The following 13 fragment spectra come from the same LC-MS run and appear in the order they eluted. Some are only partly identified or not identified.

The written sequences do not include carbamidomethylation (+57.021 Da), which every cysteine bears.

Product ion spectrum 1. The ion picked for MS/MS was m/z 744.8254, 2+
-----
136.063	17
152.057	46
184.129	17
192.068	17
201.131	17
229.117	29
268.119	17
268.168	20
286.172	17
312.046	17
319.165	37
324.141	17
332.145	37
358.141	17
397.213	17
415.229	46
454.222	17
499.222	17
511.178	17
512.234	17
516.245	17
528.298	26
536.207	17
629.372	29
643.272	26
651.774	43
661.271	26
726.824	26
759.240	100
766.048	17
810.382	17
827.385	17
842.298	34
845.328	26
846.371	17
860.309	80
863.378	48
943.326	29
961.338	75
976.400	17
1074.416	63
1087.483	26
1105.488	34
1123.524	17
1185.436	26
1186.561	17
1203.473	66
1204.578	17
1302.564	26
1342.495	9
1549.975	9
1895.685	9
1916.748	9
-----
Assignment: SVVELTTGSS[Phospho]EDGK
Conf.: 55%
Also possible: SVVELTTGS[Phospho]SEDGK, probability 45%
Localization is not certain.
Peaks accounted for (top candidate):
860.309	y8
961.338	y9
1203.473	y11
1074.416	y10
863.378	y9-H3PO4
651.774	y12(2+)
319.165	y3
842.298	y8-H2O
1105.488	y11-H3PO4
943.326	y9-H2O
229.117	int. VE
528.298	b5
643.272	y12-NH3(2+)
661.271	y7-H3PO4
1302.564	y12
268.168	b3-H2O
286.172	b3
397.213	b4-H2O
1204.578	y12-H3PO4

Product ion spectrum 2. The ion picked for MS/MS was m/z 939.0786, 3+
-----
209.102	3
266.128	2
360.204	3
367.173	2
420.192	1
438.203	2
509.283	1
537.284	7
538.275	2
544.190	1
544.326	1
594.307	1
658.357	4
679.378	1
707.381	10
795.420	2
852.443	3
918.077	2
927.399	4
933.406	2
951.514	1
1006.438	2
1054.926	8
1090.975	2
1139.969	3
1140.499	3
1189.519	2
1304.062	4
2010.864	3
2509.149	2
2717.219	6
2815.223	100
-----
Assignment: AHGTAVGLPSEDDM[Oxidation]GNS[Phospho]EVGHNALGAGR
Conf.: 50%
Also possible: AHGTAVGLPS[Phospho]EDDM[Oxidation]GNSEVGHNALGAGR, probability 35%
Localization is not certain.
Peaks accounted for (top candidate):
2815.223	precursor
707.381	b8
1054.926	y20(2+)
537.284	b6
658.357	y7
1304.062	y26(2+)
209.102	b2
852.443	y9
1140.499	y23-H3PO4(2+)
1139.969	y22(2+)
2010.864	y20-H3PO4
360.204	y4
438.203	b5
933.406	precursor-NH3(3+)
1090.975	y22-H3PO4(2+)
266.128	b3
2509.149	y26-H3PO4
795.420	y8
367.173	b4
1189.519	y23(2+)
951.514	y10
544.326	y6
420.192	b5-H2O
509.283	a6
594.307	b7
544.190	int. PSEDD

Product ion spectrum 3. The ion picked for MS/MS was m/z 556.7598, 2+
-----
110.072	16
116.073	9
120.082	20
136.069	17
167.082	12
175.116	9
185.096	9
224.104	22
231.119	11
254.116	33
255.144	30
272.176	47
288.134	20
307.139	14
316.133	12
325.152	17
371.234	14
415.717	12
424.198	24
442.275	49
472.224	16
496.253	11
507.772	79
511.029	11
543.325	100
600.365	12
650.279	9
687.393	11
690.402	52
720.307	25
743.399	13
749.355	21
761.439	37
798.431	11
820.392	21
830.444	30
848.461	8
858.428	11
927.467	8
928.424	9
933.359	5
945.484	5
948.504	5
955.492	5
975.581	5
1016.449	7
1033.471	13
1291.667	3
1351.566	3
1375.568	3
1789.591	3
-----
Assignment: S[Phospho]PSAFTAVPR
Conf.: 65%
Also possible: SPS[Phospho]AFTAVPR, probability 30%
Localization is not certain.
Peaks accounted for (top candidate):
543.325	y5
507.772	precursor-H3PO4(2+)
690.402	y6
442.275	y4
272.176	y2
761.439	y7
254.116	b3-H3PO4
255.144	y2-NH3
830.444	y8-H2O
120.082	imm. F
325.152	b4-H3PO4
472.224	b5-H3PO4
371.234	y3
167.082	b2-H3PO4
175.116	y1
848.461	y8

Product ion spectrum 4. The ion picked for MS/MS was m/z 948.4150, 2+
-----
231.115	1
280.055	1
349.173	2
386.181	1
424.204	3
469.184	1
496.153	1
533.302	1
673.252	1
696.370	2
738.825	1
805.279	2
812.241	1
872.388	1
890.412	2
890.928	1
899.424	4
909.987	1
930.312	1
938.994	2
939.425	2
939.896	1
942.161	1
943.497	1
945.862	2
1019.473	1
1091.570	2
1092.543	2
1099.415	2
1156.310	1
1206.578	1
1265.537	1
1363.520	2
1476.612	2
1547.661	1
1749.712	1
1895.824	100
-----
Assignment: [Gln->pyro-Glu]-QRSS[Phospho]PADFFTYLASDK
Conf.: 40%
Also possible: [Gln->pyro-Glu]-QRSSPADFFTY[Phospho]LASDK, probability 30%; [Gln->pyro-Glu]-QRS[Phospho]SPADFFTYLASDK, probability 15%; other, probability 15%
Localization is not certain.
Peaks accounted for (top candidate):
1895.824	precursor
899.424	precursor-H3PO4(2+)
939.425	precursor-H2O(2+)
1099.415	b9
349.173	y3
805.279	b7
1363.520	b11
1476.612	b12
533.302	y5
738.825	b12(2+)
939.896	precursor-NH3(2+)
1206.578	y10
1265.537	b11-H3PO4
1547.661	b13
1749.712	b15

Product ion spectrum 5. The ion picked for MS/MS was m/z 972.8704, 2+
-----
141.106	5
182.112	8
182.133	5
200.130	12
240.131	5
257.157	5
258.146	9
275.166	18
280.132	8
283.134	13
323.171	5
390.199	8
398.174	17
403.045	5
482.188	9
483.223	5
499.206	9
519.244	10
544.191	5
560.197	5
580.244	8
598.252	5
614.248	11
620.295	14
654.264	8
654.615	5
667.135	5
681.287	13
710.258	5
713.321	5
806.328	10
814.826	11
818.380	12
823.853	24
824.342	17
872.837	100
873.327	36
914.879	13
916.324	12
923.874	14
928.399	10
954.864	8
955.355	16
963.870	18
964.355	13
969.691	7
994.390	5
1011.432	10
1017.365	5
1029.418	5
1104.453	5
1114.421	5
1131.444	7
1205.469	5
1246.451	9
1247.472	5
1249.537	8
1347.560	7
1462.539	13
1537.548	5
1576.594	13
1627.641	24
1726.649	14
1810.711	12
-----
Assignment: EAPANDTDNTS[Phospho]ETEDQK
Conf.: 90%
Also possible: EAPANDTDNT[Phospho]SETEDQK, probability 5%
Localization is not certain.
Peaks accounted for (top candidate):
872.837	y15(2+)
823.853	y15-H3PO4(2+)
275.166	y2
963.870	precursor-H2O(2+)
923.874	precursor-H3PO4(2+)
620.295	y5
1726.649	y15-H2O
964.355	precursor-NH3(2+)
681.287	b7-H2O
1462.539	y12
1576.594	y13
916.324	y7
614.248	int. PANDTD
519.244	y4
1246.451	y10
258.146	y2-NH3
280.132	b3-H2O
390.199	y3
580.244	b6-H2O
1249.537	y11-H3PO4
1131.444	y9
1537.548	b14-H2O
483.223	b5
598.252	b6
1017.365	y8
1029.418	b10
1114.421	y9-NH3

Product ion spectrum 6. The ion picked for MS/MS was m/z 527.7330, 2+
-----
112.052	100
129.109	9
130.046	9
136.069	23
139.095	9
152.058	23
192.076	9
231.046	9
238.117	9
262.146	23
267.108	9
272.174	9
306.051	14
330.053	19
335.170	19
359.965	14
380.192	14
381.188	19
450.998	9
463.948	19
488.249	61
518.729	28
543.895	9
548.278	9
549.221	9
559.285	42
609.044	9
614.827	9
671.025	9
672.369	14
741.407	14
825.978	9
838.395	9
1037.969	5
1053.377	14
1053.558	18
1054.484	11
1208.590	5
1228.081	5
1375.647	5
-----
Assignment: QS[Phospho]SLAPESR
Conf.: 65%
Also possible: QSS[Phospho]LAPESR, probability 35%
Localization is not certain.
Peaks accounted for (top candidate):
488.249	y4
559.285	y5
518.729	precursor-H2O(2+)
262.146	y2
672.369	y6

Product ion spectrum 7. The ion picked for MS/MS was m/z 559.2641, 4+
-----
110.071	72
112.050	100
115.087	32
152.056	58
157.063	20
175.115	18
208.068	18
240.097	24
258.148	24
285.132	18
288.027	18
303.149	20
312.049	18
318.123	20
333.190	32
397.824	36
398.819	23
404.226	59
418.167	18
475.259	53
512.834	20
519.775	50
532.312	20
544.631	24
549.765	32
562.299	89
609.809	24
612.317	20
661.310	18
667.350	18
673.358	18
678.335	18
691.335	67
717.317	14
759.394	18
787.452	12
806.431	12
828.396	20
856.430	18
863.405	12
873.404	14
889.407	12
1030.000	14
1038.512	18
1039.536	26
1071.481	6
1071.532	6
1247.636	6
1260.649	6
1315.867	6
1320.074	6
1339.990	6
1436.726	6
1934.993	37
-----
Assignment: S[Phospho]NTSDTRPRTPIHESAATGR
Conf.: 60%
Also possible: SNTS[Phospho]DTRPRTPIHESAATGR, probability 15%; SNT[Phospho]SDTRPRTPIHESAATGR, probability 5%; SNTSDTRPRT[Phospho]PIHESAATGR, probability 5%; other, probability 15%
Localization is not certain.
Peaks accounted for (top candidate):
562.299	y6
110.071	imm. H
691.335	y7
404.226	y4
475.259	y5
519.775	y10(2+)
1934.993	y18-H2O
333.190	y3
549.765	b10-H3PO4(2+)
828.396	y8

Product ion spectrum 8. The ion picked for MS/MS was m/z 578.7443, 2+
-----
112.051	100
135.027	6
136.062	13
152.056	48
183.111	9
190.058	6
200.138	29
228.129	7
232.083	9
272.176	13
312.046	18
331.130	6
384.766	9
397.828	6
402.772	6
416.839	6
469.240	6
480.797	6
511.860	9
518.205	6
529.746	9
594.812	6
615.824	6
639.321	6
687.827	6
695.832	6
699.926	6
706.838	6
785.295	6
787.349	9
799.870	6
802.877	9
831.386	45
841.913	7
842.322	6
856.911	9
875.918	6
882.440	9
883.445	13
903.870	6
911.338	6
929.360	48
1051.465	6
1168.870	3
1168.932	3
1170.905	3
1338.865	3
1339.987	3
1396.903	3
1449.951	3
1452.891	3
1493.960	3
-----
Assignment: NISGSMQS[Phospho]PR
Conf.: 75%
Also possible: NISGS[Phospho]MQSPR, probability 15%
Localization is not certain.
Peaks accounted for (top candidate):
929.360	y8
831.386	y8-H3PO4
200.138	a2
272.176	y2
529.746	precursor-H3PO4(2+)
787.349	b8-H3PO4
785.295	y6
842.322	y7
911.338	y8-H2O

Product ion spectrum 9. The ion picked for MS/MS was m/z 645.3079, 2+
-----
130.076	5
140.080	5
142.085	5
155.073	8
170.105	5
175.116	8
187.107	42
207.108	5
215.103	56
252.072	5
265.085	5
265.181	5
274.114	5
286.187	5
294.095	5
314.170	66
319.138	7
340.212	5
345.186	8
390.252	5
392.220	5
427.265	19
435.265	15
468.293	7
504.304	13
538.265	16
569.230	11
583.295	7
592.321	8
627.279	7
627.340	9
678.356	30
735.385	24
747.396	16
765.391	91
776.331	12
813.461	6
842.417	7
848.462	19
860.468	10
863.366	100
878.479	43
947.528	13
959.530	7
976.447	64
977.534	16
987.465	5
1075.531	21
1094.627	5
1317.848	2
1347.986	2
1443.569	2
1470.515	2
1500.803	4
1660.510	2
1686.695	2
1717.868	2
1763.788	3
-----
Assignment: DVVLSS[Phospho]SSFLR
Conf.: 45%
Also possible: DVVLSSSS[Phospho]FLR, probability 35%; DVVLSSS[Phospho]SFLR, probability 20%
Localization is not certain.
Peaks accounted for (top candidate):
863.366	y7
765.391	y7-H3PO4
314.170	b3
976.447	y8
215.103	b2
878.479	y8-H3PO4
187.107	a2
678.356	y6-H3PO4
1075.531	y9
538.265	y9(2+)
977.534	y9-H3PO4
435.265	y3
776.331	y6
175.116	y1

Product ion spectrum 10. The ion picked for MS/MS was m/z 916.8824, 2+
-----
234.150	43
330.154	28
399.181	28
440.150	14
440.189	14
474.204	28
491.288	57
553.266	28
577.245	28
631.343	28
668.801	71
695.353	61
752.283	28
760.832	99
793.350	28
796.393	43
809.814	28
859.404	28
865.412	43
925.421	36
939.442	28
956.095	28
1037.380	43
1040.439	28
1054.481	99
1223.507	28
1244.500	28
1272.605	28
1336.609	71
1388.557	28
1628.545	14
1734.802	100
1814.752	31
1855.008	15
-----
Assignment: TIDS[Phospho]PGQEETGM[Oxidation]TGVSK
Conf.: 98%
Peaks accounted for:
760.832	y15-H3PO4(2+)
1054.481	y10
668.801	y13(2+)
1336.609	y13
695.353	y7
491.288	y5
1037.380	b9
796.393	y8
925.421	y9
399.181	b4-H3PO4
553.266	b6-H3PO4
631.343	y7-CH4SO
809.814	y15(2+)
1040.439	b10-H3PO4
1244.500	b12-H3PO4
1272.605	y13-CH4SO

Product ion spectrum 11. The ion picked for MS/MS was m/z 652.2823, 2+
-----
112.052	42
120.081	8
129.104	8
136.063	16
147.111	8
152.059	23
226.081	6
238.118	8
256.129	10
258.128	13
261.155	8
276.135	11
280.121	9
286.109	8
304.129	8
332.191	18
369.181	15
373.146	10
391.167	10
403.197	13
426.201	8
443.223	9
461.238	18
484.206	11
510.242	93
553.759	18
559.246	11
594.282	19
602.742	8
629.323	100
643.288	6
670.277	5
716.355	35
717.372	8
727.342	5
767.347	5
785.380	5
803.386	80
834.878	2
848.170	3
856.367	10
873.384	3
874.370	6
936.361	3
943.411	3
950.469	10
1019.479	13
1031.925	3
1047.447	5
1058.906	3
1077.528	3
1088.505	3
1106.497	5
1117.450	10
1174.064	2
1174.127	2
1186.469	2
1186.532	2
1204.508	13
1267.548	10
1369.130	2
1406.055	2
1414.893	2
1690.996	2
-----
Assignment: VSS[Phospho]FSSPAEANK
Conf.: 99%
Peaks accounted for:
629.323	y6
510.242	y10-H3PO4(2+)
803.386	y8
716.355	y7
461.238	y4
332.191	y3
553.759	y11-H3PO4(2+)
403.197	b4-H3PO4
1019.479	y10-H3PO4
950.469	y9
256.129	b3-H3PO4
1117.450	y10
443.223	y4-H2O
120.081	imm. F
147.111	y1
261.155	y2
602.742	y11(2+)
785.380	y8-H2O
1106.497	y11-H3PO4
1186.469	y11-H2O

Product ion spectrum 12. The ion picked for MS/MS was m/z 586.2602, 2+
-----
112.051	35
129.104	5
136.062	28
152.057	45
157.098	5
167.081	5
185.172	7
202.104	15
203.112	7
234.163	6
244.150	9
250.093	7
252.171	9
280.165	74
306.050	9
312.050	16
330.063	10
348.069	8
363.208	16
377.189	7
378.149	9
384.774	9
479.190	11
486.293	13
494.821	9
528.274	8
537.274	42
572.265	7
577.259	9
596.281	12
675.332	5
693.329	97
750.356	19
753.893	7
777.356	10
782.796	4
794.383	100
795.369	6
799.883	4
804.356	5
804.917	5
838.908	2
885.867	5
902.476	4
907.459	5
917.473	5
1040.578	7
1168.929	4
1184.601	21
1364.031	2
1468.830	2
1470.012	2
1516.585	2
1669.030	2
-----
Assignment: S[Phospho]PITPSGYNR
Conf.: 90%
Peaks accounted for:
794.383	y7
693.329	y6
280.165	b3-H3PO4
537.274	precursor-H3PO4(2+)
596.281	y5
479.190	b4
777.356	y7-NH3
378.149	b3
577.259	precursor-H2O(2+)
167.081	b2-H3PO4
675.332	y6-H2O
907.459	y8

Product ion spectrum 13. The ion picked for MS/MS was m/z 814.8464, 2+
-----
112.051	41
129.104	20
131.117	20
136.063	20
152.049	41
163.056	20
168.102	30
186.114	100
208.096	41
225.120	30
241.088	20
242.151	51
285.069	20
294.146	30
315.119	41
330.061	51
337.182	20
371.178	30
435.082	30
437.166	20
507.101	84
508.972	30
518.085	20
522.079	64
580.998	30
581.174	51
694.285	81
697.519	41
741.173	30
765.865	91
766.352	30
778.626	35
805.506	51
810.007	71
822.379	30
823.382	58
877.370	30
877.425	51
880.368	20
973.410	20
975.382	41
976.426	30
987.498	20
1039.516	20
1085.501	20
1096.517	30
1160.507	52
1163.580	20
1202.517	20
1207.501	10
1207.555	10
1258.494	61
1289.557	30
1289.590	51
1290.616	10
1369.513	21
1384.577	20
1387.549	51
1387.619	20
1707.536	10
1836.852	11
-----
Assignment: IQEGPEGSLQS[Phospho]EM[Oxidation]K
Conf.: 85%
Also possible: IQEGPEGS[Phospho]LQSEM[Oxidation]K, probability 5%
Localization is not certain.
Peaks accounted for (top candidate):
765.865	precursor-H3PO4(2+)
694.285	y12(2+)
1258.494	y11
1160.507	y11-H3PO4
242.151	b2
877.425	y8-H3PO4
1387.549	y12
975.382	y8
225.120	b2-NH3
294.146	y2
1289.557	y12-H3PO4
1369.513	y12-H2O
129.104	y1-H2O
1039.516	b10

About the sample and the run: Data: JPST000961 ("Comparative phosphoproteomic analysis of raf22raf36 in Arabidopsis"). The sample derives from Arabidopsis thaliana. Digestion was done with trypsin. For these measurements the instrument was TripleTOF 5600.